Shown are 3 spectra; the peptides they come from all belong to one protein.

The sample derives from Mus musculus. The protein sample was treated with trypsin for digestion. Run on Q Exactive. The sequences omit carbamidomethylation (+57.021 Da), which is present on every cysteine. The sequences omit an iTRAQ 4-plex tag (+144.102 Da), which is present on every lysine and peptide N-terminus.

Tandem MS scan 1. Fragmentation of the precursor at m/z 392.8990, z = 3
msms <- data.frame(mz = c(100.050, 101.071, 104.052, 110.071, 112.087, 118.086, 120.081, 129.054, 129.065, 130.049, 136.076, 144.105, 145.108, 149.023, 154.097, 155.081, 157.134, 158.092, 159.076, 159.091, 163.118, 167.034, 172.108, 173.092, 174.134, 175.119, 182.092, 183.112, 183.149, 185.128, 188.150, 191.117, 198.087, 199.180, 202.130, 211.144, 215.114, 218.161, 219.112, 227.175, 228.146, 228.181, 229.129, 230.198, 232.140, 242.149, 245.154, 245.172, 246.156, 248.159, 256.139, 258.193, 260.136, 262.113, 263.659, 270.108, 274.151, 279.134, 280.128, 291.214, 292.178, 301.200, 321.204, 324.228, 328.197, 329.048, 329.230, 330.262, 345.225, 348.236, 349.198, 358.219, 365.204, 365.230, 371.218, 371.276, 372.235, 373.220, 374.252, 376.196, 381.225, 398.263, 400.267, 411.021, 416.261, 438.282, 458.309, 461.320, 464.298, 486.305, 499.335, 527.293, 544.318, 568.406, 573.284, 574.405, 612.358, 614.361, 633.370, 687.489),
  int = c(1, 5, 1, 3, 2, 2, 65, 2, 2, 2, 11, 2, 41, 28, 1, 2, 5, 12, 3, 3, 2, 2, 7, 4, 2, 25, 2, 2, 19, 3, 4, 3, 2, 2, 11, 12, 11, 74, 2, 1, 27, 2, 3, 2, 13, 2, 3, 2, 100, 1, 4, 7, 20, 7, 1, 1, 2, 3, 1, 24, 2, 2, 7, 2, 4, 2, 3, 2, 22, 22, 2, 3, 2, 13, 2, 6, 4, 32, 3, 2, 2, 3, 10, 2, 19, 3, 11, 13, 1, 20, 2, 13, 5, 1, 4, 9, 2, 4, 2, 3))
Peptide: DLLFQALGR
Match probability: 0.99
Peak labels: 120.081 Imm-F, 145.108 whole tag, 373.220 b2, 175.119 y1, 345.225 y3, 260.136 b1, 486.305 b3, 416.261 y4, 232.140 y2, 527.293 y5-NH3, 158.092 y1-NH3, 458.309 a3, 215.114 y2-NH3, 101.071 Imm-Q, 544.318 y5, 328.197 y3-NH3, 633.370 b4, 112.087 Imm-R-NH3, 242.149 internal-ALG

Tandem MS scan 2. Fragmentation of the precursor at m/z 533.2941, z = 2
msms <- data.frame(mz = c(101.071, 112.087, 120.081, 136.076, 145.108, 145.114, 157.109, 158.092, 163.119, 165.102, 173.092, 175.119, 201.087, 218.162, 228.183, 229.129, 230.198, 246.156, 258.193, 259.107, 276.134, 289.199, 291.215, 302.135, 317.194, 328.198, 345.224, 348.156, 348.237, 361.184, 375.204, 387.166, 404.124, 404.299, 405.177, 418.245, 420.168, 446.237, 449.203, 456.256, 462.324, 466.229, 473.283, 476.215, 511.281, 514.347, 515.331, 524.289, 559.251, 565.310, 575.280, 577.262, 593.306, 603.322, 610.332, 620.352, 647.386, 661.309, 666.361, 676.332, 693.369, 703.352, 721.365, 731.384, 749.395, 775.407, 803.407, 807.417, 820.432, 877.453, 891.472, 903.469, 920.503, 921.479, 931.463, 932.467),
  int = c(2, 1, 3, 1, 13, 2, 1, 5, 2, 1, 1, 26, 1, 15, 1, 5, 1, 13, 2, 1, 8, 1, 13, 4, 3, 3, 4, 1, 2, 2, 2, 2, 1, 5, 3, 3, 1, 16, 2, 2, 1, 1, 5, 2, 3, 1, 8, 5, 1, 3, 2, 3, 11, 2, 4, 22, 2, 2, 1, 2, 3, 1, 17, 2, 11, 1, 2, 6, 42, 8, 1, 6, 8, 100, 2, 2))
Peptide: TAEFQVAR
Match probability: 0.99
Peak labels: 820.432 b6, 175.119 y1, 620.352 y5, 721.365 b5, 446.237 b3, 218.162 a1, 145.108 whole tag, 246.156 b1, 593.306 b4, 749.395 y6, 276.134 internal-FQ, 158.092 y1-NH3, 229.129 y2-NH3, 524.289 p-H2O^2+, 473.283 y4, 345.224 y3, 120.081 Imm-F, 418.245 a3, 317.194 b2, 565.310 a4, 693.369 a5, 405.177 internal-EFQ, 328.198 y3-NH3, 476.215 internal-AEFQ, 387.166 internal-EFQ-H2O, 375.204 y6^2+, 603.322 y5-NH3, 456.256 y4-NH3, 803.407 b6-NH3, 731.384 y6-H2O, 101.071 Imm-Q, 112.087 Imm-R-NH3, 173.092 internal-AE-CO, 201.087 internal-AE, 289.199 a2, 348.156 internal-AEF, 703.352 b5-H2O, 891.472 b7, 157.109 y1-H2O

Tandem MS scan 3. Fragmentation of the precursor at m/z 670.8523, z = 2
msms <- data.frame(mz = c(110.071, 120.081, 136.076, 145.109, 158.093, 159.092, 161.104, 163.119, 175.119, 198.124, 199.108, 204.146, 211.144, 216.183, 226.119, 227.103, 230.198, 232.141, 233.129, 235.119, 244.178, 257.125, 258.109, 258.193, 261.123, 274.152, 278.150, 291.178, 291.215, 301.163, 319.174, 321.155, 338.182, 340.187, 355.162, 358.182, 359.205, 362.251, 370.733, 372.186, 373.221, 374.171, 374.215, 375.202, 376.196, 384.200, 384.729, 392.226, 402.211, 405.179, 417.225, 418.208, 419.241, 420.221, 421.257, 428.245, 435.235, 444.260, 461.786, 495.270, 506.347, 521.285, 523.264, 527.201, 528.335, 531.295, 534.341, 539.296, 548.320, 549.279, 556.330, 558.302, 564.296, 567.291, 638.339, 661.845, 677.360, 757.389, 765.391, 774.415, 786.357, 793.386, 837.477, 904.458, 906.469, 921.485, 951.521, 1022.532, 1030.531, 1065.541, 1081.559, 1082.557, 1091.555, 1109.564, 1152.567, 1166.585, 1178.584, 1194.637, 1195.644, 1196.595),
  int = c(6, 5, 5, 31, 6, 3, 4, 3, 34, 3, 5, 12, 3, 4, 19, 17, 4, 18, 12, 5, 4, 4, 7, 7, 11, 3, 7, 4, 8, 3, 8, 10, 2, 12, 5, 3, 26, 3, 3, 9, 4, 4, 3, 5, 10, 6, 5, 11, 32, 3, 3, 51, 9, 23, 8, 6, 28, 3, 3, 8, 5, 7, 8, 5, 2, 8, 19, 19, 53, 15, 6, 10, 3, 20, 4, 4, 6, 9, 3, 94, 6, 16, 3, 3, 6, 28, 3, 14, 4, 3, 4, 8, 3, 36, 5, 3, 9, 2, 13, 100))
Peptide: SSTFPELPYR
Match probability: 0.99
Peak labels: 774.415 y6, 548.320 y4, 418.208 y3-NH3, 1109.564 y9, 175.119 y1, 402.211 b3-H2O, 145.109 whole tag, 921.485 y7, 435.235 y3, 420.221 b3, 567.291 b4, 539.296 a4, 232.141 b1, 227.103 internal-PE, 793.386 b6, 549.279 b4-H2O, 1022.532 y8, 204.146 a1, 340.187 internal-PEL, 233.129 internal-PY-CO, 261.123 internal-PY, 392.226 a3, 321.155 y2-NH3, 757.389 y6-NH3, 319.174 b2, 531.295 y4-NH3, 677.360 y5, 906.469 b7, 158.093 y1-NH3, 136.076 Imm-Y, 120.081 Imm-F, 199.108 internal-PE-CO, 374.171 internal-FPE, 291.178 a2, 661.845 p-H2O^2+, 417.225 y3-H2O, 904.458 y7-NH3, 1166.585 b9, 765.391 a6, 1091.555 y9-H2O, 211.144 internal-LP, 301.163 b2-H2O, 338.182 y2

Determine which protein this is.
Phenylalanine--tRNA ligase beta subunit (Farsb, Q9WUA2).

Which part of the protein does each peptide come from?
DLLFQALGR (9-17), SSTFPELPYR (296-305), TAEFQVAR (444-451).

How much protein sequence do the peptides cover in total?
27 of 589 residues; coverage 5%.